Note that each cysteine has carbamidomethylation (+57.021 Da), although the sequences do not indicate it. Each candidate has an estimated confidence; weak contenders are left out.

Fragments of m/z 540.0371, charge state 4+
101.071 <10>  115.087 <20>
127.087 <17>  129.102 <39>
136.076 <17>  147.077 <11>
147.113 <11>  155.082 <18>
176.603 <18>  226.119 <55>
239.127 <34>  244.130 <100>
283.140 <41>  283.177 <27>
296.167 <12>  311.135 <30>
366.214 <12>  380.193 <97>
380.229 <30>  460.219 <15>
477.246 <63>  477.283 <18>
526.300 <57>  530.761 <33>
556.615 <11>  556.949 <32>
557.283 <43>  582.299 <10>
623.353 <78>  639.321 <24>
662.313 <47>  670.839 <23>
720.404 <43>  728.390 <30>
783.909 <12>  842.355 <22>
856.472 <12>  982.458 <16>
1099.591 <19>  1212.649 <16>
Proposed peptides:
* PQGPPPQGGNKPQGPPPPGKPQ [0.99]
Calculated mass: 2156.1127 Da
Intensity explained: 63%
Bonds covered: 12 of 21
Interpreted peaks:
- 244.13: y2
- 380.19: b4
- 623.35: y6
- 477.25: b5
- 526.30: y5
- 226.12: b2
- 720.40: y7
- 283.14: b3
- 380.23: int. PPGK
- 728.39: y15²⁺
- 283.18: int. PGK
- 670.84: b14²⁺
- 1099.59: y11
- 155.08: int. GP
- 477.28: int. PPPGK
- 127.09: int. GP-CO
- 460.22: b5-NH3
- 783.91: y16-NH3²⁺
- 147.08: y1
- 582.30: int. PQGGNK
- 101.07: Imm-Q

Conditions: Taxon: Homo sapiens. Recorded for this sample: material: stimulated saliva; extract: LysC and trypsin digest; method: nano-LC C18 reversed phase, Q Exactive HF, top12 DDA HCD. The data were collected using HCD fragmentation.